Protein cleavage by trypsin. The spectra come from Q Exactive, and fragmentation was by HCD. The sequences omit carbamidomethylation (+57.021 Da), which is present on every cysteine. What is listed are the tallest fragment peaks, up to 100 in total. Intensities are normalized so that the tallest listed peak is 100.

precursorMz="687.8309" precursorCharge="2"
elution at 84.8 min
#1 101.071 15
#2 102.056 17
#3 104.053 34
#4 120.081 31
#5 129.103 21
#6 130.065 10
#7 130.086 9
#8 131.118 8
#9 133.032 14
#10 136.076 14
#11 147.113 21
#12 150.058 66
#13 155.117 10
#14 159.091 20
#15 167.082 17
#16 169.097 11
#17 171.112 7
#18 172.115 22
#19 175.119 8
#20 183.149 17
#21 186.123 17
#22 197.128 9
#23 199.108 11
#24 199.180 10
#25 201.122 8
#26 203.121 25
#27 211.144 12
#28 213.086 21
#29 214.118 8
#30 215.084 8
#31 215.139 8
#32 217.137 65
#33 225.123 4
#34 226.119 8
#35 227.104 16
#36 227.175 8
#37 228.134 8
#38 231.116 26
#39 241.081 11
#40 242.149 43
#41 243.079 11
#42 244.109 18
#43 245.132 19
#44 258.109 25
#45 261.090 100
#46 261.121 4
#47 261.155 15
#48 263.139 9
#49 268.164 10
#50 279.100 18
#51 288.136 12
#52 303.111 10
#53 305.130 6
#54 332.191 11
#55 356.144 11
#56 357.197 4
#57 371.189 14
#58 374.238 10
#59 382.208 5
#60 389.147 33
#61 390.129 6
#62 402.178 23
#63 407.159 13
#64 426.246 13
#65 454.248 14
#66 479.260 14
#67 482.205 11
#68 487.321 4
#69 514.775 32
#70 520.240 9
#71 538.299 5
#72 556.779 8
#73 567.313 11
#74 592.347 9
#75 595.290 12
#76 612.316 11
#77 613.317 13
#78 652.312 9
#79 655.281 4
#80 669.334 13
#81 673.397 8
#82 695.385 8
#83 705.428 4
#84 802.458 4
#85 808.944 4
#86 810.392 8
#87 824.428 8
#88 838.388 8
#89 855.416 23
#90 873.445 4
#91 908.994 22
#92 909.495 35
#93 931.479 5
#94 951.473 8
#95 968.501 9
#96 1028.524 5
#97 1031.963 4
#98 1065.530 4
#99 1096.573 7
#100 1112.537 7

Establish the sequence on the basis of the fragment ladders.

The neutral mass of the precursor (m/z 687.8309, 2+) is 1373.647 Da.

The y series is read from the C-terminus and starts from water plus a proton (19.018):
y1 150.058: +131.040 = M
y2 279.100: +129.042 = E
y3 407.159: +128.059 = Q
y4 520.240: +113.081 = L/I
Between the last y ion and the whole peptide (MH+): 854.41 = a gap that this step does not resolve

b ions read from the N-terminal end; the starting point is a proton (1.007):
b2 231.116: +230.109 = a gap, perhaps E + T, or M + V
b3 288.136: +57.020 = G
b4 402.178: +114.042 = N
b6 612.316: +210.138 = a gap, perhaps L/I + P
b7 669.334: +57.018 = G
b8 855.416: +186.082 = W
b9 968.501: +113.085 = L/I
Step from the final b ion to the whole peptide (MH+ - H2O): 388.14 = a gap that this step does not resolve

Result: <230.109>GN<210.138>GWLQEM, incomplete where a mass is shown. Read L as L or I.

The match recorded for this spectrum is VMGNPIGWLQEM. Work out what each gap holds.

230.109: VM, 230.109 by calculation
210.138: PI, 210.137 by calculation
Total: 1373.647 Da calculated, 1373.647 Da from the precursor.

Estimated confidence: confident, 99%
Peak identities:
101.071: imm. Q
102.056: imm. E
104.053: imm. M
150.058: y1
159.091: imm. W
203.121: a2
231.116: b2
261.090: y2-18
268.164: PIG internal
279.100: y2
288.136: b3
303.111: MGN internal
371.189: LQE internal
382.208: GNPI internal
389.147: y3-18
390.129: y3-17
402.178: b4
407.159: y3
482.205: b5-17
520.240: y4
595.290: b6-17
612.316: b6
652.312: b7-17
669.334: b7
695.385: PIGWLQ internal
838.388: b8-17
855.416: b8
951.473: b9-17
968.501: b9